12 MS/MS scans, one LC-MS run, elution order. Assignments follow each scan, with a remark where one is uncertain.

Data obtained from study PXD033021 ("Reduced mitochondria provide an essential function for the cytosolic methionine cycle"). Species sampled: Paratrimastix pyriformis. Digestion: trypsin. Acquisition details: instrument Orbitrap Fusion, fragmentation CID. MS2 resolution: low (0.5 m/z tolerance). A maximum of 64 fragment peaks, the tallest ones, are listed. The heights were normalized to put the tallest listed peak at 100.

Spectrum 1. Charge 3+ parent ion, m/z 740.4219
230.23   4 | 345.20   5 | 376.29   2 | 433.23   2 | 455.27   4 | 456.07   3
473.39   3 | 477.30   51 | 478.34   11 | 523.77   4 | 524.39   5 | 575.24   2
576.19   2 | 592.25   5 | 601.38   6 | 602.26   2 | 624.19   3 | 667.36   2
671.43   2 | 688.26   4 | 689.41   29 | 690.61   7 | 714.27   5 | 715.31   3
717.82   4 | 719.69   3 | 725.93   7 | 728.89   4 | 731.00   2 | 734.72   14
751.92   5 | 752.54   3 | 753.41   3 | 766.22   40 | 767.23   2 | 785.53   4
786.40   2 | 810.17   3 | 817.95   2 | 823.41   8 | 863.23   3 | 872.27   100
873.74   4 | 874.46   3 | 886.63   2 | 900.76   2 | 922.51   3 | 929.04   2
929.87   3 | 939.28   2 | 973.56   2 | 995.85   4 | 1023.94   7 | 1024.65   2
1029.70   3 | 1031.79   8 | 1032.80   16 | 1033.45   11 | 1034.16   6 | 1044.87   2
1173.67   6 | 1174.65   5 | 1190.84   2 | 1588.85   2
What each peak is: [(345.20, "b1"), (376.29, "y1"), (455.27, "b2-H2O"), (473.39, "b2"), (477.30, "y2"), (478.34, "y2 iso1"), (592.25, "y3"), (601.38, "b3"), (602.26, "b3 iso1"), (624.19, "y7(2+)"), (671.43, "y4-H2O"), (689.41, "y4"), (690.61, "y4 iso1"), (714.27, "b4"), (715.31, "b4 iso1"), (734.72, "parent-H2O(3+)"), (753.41, "y10(2+)"), (766.22, "b10(2+)"), (785.53, "b5"), (786.40, "b5 iso1"), (810.17, "y11(2+)"), (872.27, "b12(2+)"), (886.63, "b6"), (922.51, "b13(2+)"), (973.56, "b7"), (1029.70, "y5-NH3"), (1173.67, "b9"), (1174.65, "b9 iso1")]
Rank 1: [+229.1629]-DQQIATSAEK[+229.1629]PN[+0.9840]TK[+229.1629] (confidence 99%)
Observed mass: 2218.244 Da
Residues whose order the peaks leave open: A8-E9

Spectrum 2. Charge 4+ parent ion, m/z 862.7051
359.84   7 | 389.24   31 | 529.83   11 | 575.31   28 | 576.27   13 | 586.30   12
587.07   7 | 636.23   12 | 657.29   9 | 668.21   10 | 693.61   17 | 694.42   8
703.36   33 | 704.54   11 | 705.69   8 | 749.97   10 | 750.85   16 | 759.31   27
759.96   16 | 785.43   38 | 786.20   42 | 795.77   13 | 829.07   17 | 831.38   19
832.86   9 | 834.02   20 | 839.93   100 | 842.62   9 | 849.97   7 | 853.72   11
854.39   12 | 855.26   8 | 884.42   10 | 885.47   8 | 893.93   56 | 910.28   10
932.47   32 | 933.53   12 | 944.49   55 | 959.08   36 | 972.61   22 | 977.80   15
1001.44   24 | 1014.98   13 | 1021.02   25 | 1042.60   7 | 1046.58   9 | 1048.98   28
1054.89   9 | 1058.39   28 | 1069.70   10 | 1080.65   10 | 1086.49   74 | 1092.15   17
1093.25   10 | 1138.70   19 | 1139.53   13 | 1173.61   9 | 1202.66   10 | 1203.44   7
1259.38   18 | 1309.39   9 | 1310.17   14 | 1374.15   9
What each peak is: [(359.84, "b2(2+)"), (389.24, "y3"), (529.83, "b6(2+)"), (575.31, "y5"), (576.27, "y5 iso1"), (586.30, "b7(2+)"), (693.61, "b9(2+)"), (703.36, "y6"), (704.54, "y6 iso1"), (749.97, "b10(2+)"), (785.43, "b11(2+)"), (829.07, "b12(2+)"), (831.38, "y7"), (893.93, "b13(2+)"), (932.47, "y8"), (933.53, "y8 iso1"), (944.49, "b14(2+)"), (972.61, "b15(2+)"), (1058.39, "b17(2+)"), (1080.65, "y20-H2O(2+)"), (1173.61, "y10"), (1309.39, "b21(2+)")]
Rank 1: [+229.1629]-MK[+229.1629]PGSVIVDLASETGGNC[+57.0215]QLTQQGETIR (confidence 99%)
Observed mass: 3446.791 Da
Residues whose order the peaks leave open: M1-K2, P3-V6, V8-D9, G16-N17, Q19-L20, G24-E25, T26-R28

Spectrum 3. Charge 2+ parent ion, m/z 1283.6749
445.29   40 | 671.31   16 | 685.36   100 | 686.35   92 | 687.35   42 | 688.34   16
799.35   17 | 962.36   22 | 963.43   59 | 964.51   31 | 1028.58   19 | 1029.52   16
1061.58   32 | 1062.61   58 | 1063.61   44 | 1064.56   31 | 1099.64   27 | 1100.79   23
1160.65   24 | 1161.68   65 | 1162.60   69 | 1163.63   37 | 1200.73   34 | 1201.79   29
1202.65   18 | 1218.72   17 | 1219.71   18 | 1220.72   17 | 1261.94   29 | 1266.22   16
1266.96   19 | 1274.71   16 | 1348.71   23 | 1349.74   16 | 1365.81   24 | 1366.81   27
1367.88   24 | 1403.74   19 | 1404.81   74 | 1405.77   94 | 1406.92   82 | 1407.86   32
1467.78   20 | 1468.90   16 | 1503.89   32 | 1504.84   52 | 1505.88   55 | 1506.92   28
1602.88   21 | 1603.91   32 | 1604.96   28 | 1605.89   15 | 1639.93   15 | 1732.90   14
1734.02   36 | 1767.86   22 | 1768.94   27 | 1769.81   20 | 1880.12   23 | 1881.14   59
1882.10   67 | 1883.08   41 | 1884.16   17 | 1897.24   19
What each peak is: [(445.29, "b2"), (799.35, "y7"), (1028.58, "y9"), (1061.58, "b7"), (1099.64, "y10"), (1100.79, "y10 iso1"), (1160.65, "b8"), (1200.73, "y11"), (1201.79, "y11 iso1"), (1404.81, "y13"), (1503.89, "y14"), (1602.88, "y15")]
Rank 1: [+229.1629]-QSPQYEVVGFTATQIPN[+0.9840]IEGR as its M+2 isotope (confidence 40%) / [+229.1629]-QSPQYEVVGFTATQ[+0.9840]IPNIEGR as its M+2 isotope (confidence 20%) / something unlisted (confidence 40%)
Observed mass: 2565.335 Da (M+2 peak)

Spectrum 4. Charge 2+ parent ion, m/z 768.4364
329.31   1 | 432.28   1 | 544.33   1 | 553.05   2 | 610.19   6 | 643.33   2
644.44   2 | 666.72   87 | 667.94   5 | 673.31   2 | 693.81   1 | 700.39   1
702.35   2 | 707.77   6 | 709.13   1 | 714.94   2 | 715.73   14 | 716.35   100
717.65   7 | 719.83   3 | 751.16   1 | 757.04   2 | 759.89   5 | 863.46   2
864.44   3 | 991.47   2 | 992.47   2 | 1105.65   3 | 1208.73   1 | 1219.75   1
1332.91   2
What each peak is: [(432.28, "y4"), (643.33, "b4"), (673.31, "y6"), (700.39, "b5"), (863.46, "b6"), (991.47, "b7"), (992.47, "y9")]
Rank 1: [+229.1629]-VSQVGYQLNLVS (confidence 90%)
Observed mass: 1534.858 Da
Residues whose order the peaks leave open: V1-Q3, N9-S12

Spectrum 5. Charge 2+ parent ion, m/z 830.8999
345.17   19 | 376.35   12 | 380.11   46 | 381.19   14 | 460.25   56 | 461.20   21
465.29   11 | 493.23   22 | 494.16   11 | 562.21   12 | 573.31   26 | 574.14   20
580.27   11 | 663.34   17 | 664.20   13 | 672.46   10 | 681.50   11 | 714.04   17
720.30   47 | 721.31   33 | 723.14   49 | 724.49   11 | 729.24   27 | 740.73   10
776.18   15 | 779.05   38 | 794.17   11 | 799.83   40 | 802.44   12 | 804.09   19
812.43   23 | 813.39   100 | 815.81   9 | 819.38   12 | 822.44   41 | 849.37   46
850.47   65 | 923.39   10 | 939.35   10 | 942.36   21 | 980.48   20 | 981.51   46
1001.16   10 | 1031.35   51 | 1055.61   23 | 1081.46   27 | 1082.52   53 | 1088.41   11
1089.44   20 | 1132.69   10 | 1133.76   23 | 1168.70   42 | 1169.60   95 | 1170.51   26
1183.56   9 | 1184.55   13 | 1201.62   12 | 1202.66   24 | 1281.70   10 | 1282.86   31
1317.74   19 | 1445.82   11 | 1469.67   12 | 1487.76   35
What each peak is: [(345.17, "y3"), (380.11, "b3"), (381.19, "b3 iso1"), (460.25, "y4"), (461.20, "y4 iso1"), (465.29, "a4"), (493.23, "b4"), (562.21, "b5-H2O"), (573.31, "y5"), (580.27, "b5"), (663.34, "b6-H2O"), (720.30, "y6"), (723.14, "y12(2+)"), (812.43, "b7"), (849.37, "y7"), (923.39, "b8-H2O"), (980.48, "y8"), (1081.46, "y9"), (1088.41, "b9"), (1168.70, "y10"), (1183.56, "b10-H2O"), (1201.62, "b10"), (1281.70, "y11")]
Rank 1: SEYLSTMEFLDAVR (confidence 99%)
Observed mass: 1659.785 Da
Residues whose order the peaks leave open: S1-E2, A12-R14

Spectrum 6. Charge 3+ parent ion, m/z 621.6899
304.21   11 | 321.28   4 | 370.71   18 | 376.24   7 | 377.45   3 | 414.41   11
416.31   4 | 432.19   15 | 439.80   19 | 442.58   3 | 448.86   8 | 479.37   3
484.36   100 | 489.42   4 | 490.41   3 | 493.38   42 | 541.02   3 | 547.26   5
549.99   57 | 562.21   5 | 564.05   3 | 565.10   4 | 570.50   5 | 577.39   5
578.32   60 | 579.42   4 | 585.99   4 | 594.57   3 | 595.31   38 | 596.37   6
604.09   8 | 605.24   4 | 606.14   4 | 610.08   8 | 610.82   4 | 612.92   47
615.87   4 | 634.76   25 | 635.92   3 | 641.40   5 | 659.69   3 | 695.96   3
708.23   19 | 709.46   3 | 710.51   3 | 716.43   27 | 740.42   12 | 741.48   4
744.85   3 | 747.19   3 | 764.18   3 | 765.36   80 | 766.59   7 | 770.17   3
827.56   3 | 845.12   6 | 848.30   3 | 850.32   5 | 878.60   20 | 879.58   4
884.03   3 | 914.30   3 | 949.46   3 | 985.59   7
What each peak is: [(304.21, "y2"), (370.71, "b5(2+)"), (414.41, "a2 or b6(2+)"), (432.19, "y3"), (439.80, "y7(2+)"), (484.36, "b8-H2O(2+)"), (493.38, "b8(2+)"), (549.99, "b9(2+)"), (578.32, "b10(2+)"), (595.31, "y4"), (596.37, "y4 iso1"), (634.76, "b11(2+)"), (641.40, "b4"), (708.23, "y5"), (716.43, "b12(2+)"), (740.42, "b5"), (741.48, "b5 iso1"), (765.36, "y6"), (827.56, "b6"), (878.60, "y7"), (879.58, "y7 iso1"), (949.46, "y8"), (985.59, "b8")]
Rank 1: [+229.1629]-VLQAVSSALGLYQQ[+0.9840]R (confidence 80%) / [+229.1629]-VLQAVSSALGLYQ[+0.9840]QR (confidence 20%)
Too few site-determining ions to place the modification firmly.
Observed mass: 1862.048 Da

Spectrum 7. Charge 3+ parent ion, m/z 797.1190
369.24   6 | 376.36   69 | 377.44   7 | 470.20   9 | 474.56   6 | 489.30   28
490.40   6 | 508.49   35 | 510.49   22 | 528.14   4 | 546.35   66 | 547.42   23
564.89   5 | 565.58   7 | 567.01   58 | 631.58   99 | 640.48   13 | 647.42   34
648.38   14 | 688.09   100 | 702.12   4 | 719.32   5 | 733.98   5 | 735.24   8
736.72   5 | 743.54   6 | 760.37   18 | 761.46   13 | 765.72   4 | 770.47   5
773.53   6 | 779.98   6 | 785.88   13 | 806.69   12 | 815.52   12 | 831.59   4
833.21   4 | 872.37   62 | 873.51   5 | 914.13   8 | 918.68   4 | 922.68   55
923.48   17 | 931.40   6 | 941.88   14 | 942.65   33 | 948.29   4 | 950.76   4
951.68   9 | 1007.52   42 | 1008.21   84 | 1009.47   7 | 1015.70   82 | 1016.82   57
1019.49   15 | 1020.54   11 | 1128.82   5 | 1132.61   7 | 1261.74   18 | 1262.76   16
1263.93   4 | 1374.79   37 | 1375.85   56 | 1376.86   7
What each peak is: [(376.36, "y1"), (377.44, "y1 iso1"), (489.30, "y2"), (490.40, "y2 iso1"), (508.49, "y8(2+)"), (510.49, "b9(2+)"), (546.35, "y3"), (547.42, "y3 iso1"), (564.89, "y9(2+)"), (567.01, "b10(2+)"), (631.58, "b11(2+)"), (647.42, "y4"), (648.38, "y4 iso1"), (688.09, "b12(2+)"), (743.54, "y5-NH3"), (760.37, "y5"), (779.98, "b14(2+)"), (806.69, "b15-H2O(2+)"), (815.52, "b15(2+) or b7-H2O"), (831.59, "y6"), (872.37, "b16(2+)"), (918.68, "y7"), (922.68, "b17(2+)"), (931.40, "b8-NH3"), (941.88, "b18-H2O(2+)"), (948.29, "b8"), (1007.52, "b19(2+)"), (1015.70, "y8"), (1016.82, "y8 iso1"), (1019.49, "b9"), (1020.54, "b9 iso1"), (1128.82, "y9"), (1132.61, "b10"), (1261.74, "b11"), (1262.76, "b11 iso1"), (1374.79, "b12")]
Rank 1: [+229.1629]-GGGFGEVN[+0.9840]ALEIPSAITGIK[+229.1629] (confidence 75%) / something unlisted (confidence 25%)
Observed mass: 2388.335 Da

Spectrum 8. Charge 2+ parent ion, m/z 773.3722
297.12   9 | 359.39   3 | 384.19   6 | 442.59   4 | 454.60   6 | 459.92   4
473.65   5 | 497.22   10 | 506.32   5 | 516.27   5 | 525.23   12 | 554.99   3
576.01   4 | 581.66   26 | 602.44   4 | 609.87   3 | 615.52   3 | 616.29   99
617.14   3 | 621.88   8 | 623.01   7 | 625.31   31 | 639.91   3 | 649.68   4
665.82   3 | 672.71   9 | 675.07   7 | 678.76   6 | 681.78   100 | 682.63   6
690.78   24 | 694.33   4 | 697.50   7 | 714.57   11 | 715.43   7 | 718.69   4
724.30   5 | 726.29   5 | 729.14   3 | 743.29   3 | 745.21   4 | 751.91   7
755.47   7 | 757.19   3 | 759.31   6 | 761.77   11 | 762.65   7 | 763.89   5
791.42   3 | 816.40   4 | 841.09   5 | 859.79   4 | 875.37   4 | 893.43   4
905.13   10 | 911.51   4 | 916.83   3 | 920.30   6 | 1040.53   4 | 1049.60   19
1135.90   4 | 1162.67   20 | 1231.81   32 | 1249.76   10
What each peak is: [(297.12, "y2"), (359.39, "b1"), (384.19, "y3"), (497.22, "y4"), (506.32, "b2"), (1040.53, "y9"), (1049.60, "b7"), (1162.67, "b8"), (1231.81, "b9-H2O"), (1249.76, "b9")]
Rank 1: [+229.1629]-EFPDTTEISMF (confidence 99%)
Observed mass: 1544.730 Da
Residues whose order the peaks leave open: P3-E7, M10-F11

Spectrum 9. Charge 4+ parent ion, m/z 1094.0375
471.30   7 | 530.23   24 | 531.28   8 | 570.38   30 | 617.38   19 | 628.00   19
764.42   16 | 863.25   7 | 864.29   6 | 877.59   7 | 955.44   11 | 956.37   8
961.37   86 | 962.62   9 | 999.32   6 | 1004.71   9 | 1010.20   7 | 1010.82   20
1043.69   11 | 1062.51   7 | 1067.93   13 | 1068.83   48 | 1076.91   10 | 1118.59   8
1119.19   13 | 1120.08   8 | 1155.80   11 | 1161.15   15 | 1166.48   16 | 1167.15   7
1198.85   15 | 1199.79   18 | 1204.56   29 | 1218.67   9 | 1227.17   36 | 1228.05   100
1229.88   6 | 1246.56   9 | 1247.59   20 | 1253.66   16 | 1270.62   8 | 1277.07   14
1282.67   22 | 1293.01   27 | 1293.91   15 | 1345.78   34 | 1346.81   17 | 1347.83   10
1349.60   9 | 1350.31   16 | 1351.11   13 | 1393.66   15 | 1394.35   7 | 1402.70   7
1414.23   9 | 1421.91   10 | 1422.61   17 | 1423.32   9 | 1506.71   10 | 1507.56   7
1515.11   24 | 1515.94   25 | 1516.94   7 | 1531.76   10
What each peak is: [(471.30, "b2"), (530.23, "y3"), (531.28, "y3 iso1"), (570.38, "b3"), (617.38, "y4"), (764.42, "y5"), (863.25, "y14(2+)"), (877.59, "y6"), (955.44, "b7"), (956.37, "b7 iso1"), (961.37, "b16(2+)"), (1010.20, "y27(3+)"), (1118.59, "y9 or y19(2+)"), (1198.85, "y20(2+)"), (1227.17, "y21(2+)"), (1246.56, "b9"), (1293.01, "y22(2+)"), (1345.78, "b10"), (1346.81, "b10 iso1"), (1349.60, "y23(2+)"), (1393.66, "y24(2+)"), (1402.70, "b11"), (1421.91, "y25(2+)"), (1515.11, "y27(2+)"), (1531.76, "b12")]
Rank 1: [+229.1629]-QLVAN[-17.0265]GC[+57.0215]MC[+57.0215]VGEGSNMGC[+57.0215]TPEAIEVLQHAGLLFSPGK[+229.1629] (confidence 70%) / something unlisted (confidence 30%)
Observed mass: 4372.121 Da

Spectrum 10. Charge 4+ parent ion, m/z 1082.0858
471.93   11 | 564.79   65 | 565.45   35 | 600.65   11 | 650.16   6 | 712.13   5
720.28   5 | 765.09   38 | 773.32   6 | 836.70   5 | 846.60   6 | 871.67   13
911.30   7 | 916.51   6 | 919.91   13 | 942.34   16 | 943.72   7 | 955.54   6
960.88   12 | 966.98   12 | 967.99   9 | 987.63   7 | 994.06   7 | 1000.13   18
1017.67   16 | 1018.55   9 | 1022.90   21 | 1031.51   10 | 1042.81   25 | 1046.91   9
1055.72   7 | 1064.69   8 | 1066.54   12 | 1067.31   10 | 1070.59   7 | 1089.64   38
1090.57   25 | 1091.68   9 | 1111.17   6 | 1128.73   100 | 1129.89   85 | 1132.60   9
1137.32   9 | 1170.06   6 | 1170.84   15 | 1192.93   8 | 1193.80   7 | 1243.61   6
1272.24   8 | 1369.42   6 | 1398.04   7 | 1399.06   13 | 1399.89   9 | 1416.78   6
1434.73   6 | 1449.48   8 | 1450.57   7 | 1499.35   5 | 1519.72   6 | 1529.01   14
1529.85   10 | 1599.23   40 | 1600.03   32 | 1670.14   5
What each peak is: [(471.93, "b7(2+)"), (564.79, "y8(2+)"), (600.65, "y9(2+)"), (765.09, "b12(2+)"), (871.67, "b6"), (916.51, "y6-H2O"), (919.91, "b15(2+)"), (994.06, "y16(2+)"), (1022.90, "y17(2+)"), (1031.51, "y7"), (1089.64, "b8"), (1090.57, "b8 iso1"), (1128.73, "y8"), (1129.89, "y8 iso1"), (1137.32, "y19(2+)"), (1399.06, "y24(2+)"), (1449.48, "b25(2+)"), (1519.72, "y26(2+)"), (1529.01, "b12"), (1529.85, "b12 iso1"), (1599.23, "b28(2+)")]
Rank 1: [+229.1629]-TPSEQVAFPTQLPIVTLTQGFGQQVVEAPPVDTQDK[+229.1629] as its M+1 isotope (confidence 65%) / [+229.1629]-TPSEQVAFPTQ[+0.9840]LPIVTLTQGFGQQVVEAPPVDTQDK[+229.1629] (confidence 10%) / something unlisted (confidence 25%)
Observed mass: 4324.314 Da (M+1 peak)

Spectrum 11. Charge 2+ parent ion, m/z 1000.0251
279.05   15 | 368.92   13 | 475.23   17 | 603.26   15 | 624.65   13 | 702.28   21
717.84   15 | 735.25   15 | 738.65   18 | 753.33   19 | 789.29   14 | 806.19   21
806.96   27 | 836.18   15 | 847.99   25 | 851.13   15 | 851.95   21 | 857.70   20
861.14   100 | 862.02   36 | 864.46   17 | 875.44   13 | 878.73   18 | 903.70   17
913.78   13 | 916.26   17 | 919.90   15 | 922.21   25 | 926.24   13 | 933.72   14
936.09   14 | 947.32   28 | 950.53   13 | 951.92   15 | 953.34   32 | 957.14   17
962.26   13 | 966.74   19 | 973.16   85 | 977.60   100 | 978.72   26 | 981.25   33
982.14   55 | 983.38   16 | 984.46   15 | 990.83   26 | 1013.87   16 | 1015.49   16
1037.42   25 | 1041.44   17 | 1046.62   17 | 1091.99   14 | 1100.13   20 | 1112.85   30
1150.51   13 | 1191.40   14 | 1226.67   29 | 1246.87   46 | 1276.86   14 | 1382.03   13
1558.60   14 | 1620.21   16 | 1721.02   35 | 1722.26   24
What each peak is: [(279.05, "y2"), (603.26, "b3"), (753.33, "y7"), (953.34, "y9"), (1046.62, "b8"), (1226.67, "y12"), (1246.87, "b10"), (1721.02, "b15")]
Rank 1: [+229.1629]-LLFGIGSESIGMGQTPY (confidence 45%) / something unlisted (confidence 55%)
Observed mass: 1998.036 Da

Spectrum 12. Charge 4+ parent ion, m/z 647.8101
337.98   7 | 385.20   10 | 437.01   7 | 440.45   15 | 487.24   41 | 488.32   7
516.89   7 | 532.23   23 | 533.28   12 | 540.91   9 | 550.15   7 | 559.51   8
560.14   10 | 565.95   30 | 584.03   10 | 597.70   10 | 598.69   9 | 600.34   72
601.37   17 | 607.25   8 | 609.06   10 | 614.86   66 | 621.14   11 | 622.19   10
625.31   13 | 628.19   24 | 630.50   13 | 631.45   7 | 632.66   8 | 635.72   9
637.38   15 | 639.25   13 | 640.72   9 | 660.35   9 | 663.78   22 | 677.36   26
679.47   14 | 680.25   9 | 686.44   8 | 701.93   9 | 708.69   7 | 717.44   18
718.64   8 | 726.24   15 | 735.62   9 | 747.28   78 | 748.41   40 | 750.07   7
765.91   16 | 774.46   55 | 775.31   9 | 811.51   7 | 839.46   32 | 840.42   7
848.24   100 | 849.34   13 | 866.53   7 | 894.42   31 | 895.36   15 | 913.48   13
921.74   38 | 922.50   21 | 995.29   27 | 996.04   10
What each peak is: [(385.20, "y3"), (487.24, "b2"), (488.32, "b2 iso1"), (532.23, "y4"), (540.91, "y9(2+)"), (600.34, "b3"), (601.37, "b3 iso1"), (640.72, "y11(2+)"), (679.47, "y5"), (717.44, "y12(2+)"), (747.28, "b4"), (748.41, "b4 iso1"), (774.46, "y13(2+)"), (839.46, "y6"), (840.42, "y6 iso1"), (848.24, "y14(2+)"), (894.42, "b5"), (895.36, "b5 iso1"), (921.74, "y15(2+)"), (995.29, "y16(2+)")]
Rank 1: [+229.1629]-QELFFFNDLSPGSC[+57.0215]FFLPR, carrying a calcium ion in place of two protons (+37.947 Da) at an undetermined site (confidence 90%)
Observed mass: 2587.211 Da